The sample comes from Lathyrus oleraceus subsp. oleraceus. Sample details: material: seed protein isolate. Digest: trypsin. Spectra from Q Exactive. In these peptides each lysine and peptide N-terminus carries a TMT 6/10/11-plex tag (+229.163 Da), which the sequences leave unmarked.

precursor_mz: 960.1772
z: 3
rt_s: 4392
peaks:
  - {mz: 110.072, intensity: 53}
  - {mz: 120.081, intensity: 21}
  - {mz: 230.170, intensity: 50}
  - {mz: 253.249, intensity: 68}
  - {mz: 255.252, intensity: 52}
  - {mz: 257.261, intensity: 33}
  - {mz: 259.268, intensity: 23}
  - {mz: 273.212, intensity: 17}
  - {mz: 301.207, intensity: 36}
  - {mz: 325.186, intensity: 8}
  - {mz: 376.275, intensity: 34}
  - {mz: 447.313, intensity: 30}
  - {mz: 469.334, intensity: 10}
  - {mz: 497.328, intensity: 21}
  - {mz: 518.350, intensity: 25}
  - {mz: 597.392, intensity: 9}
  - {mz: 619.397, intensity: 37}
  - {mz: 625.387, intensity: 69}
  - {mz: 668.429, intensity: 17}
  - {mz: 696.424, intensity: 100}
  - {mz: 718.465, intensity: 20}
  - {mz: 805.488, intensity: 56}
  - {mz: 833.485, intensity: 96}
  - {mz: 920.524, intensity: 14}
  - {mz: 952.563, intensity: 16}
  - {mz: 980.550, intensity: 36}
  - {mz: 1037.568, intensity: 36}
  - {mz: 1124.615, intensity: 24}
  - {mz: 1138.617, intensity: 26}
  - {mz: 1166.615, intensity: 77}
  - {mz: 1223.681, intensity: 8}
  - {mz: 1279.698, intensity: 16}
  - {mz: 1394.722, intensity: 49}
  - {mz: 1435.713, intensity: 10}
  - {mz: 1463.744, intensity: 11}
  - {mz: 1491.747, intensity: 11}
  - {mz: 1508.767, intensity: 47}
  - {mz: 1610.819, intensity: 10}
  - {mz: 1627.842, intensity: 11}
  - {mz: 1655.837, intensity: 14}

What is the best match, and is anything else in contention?
APVQAHFGELDNFVGFSDVTAAK
Match confidence: probable, 95%
Other possibilities: APVQAHFGELDNFVGFDSVTAAK [outside chance, 5%]
Two adjacent residues could be the other way round.

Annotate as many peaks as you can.
376.275  y1
447.313  y2
518.350  y3
619.397  y4
718.465  y5
920.524  y7
1124.615  y9
1223.681  y10
301.207  b1
497.328  b3
625.387  b4
696.424  b5
833.485  b6
980.550  b7
1037.568  b8
1166.615  b9
1279.698  b10
1394.722  b11
1508.767  b12
1655.837  b13
1491.747  b12-NH3
273.212  a1
469.334  a3
597.392  a4
668.429  a5
805.488  a6
1138.617  a9
1627.842  a13
325.186  int(PVQ)
110.072  Imm-H
120.081  Imm-F
230.170  tag ion

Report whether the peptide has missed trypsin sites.
There are none.

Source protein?
Dienelactone hydrolase domain-containing protein (KIW84_075466, A0A9D4VWR4, Pisum sativum), residues 186 to 208.